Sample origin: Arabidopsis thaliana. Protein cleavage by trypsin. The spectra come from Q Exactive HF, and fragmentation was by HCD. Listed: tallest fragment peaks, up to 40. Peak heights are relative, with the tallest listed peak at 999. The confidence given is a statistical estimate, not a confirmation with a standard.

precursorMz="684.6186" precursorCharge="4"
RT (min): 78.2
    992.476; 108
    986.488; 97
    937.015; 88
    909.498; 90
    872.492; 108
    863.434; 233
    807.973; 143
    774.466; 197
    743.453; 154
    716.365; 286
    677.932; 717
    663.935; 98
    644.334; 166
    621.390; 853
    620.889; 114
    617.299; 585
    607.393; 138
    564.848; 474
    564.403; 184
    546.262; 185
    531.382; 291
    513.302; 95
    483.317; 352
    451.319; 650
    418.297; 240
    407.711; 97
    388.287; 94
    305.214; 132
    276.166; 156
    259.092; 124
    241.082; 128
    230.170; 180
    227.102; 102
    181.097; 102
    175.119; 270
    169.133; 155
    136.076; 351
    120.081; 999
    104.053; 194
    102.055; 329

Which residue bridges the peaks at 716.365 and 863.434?
The match is phenylalanine (F): gap 147.069, residue mass 147.068.

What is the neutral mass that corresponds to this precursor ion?
The calculation (m/z − 1.00728) × 4 returns 2734.445 Da.

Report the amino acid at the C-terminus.
Residue: arginine (R).

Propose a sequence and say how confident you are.
(+304.21)-IK(+304.21)DYLLMEEEFVANQER (0.99)

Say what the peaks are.
- 102.06: immonium E
- 104.05: immonium M
- 120.08: immonium F
- 136.08: immonium Y
- 175.12: y1
- 241.08: internal EE-H2O
- 259.09: internal EE
- 305.21: intact tag
- 418.30: b1
- 483.32: b3²⁺
- 546.26: y4
- 564.85: b4²⁺
- 617.30: y5
- 621.39: b5²⁺
- 677.93: b6²⁺
- 716.37: y6
- 743.45: b7²⁺
- 807.97: b8²⁺
- 863.43: y7
- 872.49: b9²⁺
- 937.02: b10²⁺
- 992.48: y8

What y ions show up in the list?
y1, y4, y5, y6, y7 and y8.

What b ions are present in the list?
b1, b3, b4, b5, b6, b7, b8, b9 and b10.

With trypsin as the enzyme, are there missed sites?
Missed cleavage count: 1; located after K2.